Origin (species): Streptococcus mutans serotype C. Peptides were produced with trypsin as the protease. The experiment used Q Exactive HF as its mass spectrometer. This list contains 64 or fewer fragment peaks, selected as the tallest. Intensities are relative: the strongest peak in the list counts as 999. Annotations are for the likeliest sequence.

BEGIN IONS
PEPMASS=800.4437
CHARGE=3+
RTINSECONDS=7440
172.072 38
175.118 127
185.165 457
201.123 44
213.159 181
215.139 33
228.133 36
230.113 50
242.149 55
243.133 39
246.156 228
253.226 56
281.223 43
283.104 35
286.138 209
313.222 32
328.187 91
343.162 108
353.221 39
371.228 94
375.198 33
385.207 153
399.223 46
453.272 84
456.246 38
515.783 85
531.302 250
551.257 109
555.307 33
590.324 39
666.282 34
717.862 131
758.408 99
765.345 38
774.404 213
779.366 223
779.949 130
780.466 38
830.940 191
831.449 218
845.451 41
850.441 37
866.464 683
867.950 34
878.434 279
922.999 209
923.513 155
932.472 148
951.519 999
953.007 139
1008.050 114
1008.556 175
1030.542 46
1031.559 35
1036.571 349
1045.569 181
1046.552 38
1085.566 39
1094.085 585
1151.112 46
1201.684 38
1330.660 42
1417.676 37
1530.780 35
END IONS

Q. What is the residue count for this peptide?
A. A total of 23 residues.

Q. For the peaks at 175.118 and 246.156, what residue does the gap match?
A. Gap of 71.038 observed, consistent with residue mass 71.037 for alanine (A).

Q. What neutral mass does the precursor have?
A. First m/z − 1.00728, then × 3: 2398.309 Da.

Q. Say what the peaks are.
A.
* 175.118 = y1
* 185.165 = a2
* 201.123 = IS internal
* 213.159 = b2
* 215.139 = LT internal
* 228.133 = GLG internal
* 242.149 = GIA internal
* 246.156 = y2
* 286.138 = LN[+0.9840]G internal
* 328.187 = b3
* 343.162 = N[+0.9840]GLG internal
* 375.198 = y3
* 385.207 = b4
* 399.223 = LN[+0.9840]GL internal
* 515.783 = y9^2+
* 531.302 = y4
* 555.307 = b6
* 717.862 = y13^2+
* 774.404 = y14^2+
* 830.940 = y15^2+
* 866.464 = y16^2+
* 922.999 = y17^2+
* 951.519 = y18^2+
* 1008.050 = y19^2+
* 1008.556 = y19^2+ isotope
* 1036.571 = y20^2+
* 1085.566 = y21-17^2+
* 1094.085 = y21^2+
* 1330.660 = y12-17
* 1417.676 = y13-17
* 1530.780 = y14-17

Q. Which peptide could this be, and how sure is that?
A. VLN[+0.9840]GLGIAIISTSEGLLTDREAR (confidence 99%)

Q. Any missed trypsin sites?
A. The count is 1, after R20.

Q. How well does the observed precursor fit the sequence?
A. Theory gives m/z 800.4429; the error is then +1.0 ppm.

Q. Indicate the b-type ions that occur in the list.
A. b2, b3, b4 and b6.

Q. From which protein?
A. Small ribosomal subunit protein uS8 (rpsH, Q8DS27), residues 97 to 119.